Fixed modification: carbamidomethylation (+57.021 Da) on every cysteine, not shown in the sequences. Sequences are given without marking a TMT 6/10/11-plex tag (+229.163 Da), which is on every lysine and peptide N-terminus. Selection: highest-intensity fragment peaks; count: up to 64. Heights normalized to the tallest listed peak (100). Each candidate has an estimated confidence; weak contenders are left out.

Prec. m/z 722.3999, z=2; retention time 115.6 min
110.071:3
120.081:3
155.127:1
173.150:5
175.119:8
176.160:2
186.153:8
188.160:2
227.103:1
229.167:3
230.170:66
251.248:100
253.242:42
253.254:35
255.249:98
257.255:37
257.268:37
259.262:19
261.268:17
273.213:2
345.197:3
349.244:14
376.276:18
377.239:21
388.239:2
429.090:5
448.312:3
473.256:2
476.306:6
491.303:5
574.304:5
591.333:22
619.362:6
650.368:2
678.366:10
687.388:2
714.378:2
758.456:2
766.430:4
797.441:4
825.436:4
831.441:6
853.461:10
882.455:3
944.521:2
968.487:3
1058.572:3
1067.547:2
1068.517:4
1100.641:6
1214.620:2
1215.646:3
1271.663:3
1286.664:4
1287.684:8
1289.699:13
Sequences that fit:
1) FVDSFGADK | confident, 99%
Modifications: only the fixed ones
Molecular formula: C61[13C]8H104N12[15N]2O19
Calculated monoisotopic mass: 1442.7811 Da
Precursor error: +2.9 ppm
Taxon: Cyprinodon variegatus
Precursor neutral mass: 1442.785 Da
Matched peaks: 120.081 imm(F) | 230.170 cleaved tag | 349.244 a1 | 376.276 y1 | 377.239 b1 | 448.312 a2 | 476.306 b2 | 491.303 y2 | 591.333 b3 | 619.362 y4 | 650.368 a4 | 678.366 b4 | 766.430 y5 | 797.441 a5 | 825.436 b5 | 853.461 y6 | 882.455 b6 | 968.487 y7 | 1067.547 y8 | 1068.517 b8
Likely co-fragmented peptide: DAGTISGLNVLR, charge 2, m/z 722.92; its peaks: 175.119 y1 | 473.256 b3 | 574.304 b4 | 687.388 b5 | 758.456 y7 | 831.441 b7 | 944.521 b8 | 1058.572 b9 | 1100.641 y11

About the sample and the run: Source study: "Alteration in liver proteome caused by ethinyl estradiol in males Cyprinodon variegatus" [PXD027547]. Origin (species): Cyprinodon variegatus. Sample conditions: run type: fraction series; material: liver; sex: male; TMT mix: 5 ethinyl estradiol 100 ng/L pools and 5 solvent control (DMSO) pools; time: 7 days exposure. enzyme=trypsin. Mass spectrometer: LTQ Orbitrap Elite.